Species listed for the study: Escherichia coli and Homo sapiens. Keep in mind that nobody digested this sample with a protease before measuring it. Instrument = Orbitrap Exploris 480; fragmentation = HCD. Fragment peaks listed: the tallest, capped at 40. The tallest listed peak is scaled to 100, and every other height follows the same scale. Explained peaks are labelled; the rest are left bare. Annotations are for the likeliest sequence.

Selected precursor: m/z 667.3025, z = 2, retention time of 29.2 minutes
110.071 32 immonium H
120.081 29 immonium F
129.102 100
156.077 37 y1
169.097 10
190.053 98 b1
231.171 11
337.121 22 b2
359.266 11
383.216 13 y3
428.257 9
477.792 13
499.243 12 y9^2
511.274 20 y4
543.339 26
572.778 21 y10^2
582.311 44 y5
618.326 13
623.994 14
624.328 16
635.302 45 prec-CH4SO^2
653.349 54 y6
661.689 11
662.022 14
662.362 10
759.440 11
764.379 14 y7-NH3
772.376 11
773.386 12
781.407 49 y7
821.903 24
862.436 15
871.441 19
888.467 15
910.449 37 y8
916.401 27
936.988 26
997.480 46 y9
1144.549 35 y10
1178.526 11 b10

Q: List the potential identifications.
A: [+42.0106]-M[+15.9949]FSEQAAQRAH, high, 99%

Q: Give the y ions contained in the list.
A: y1, y3, y4, y5, y6, y7, y8, y9 and y10.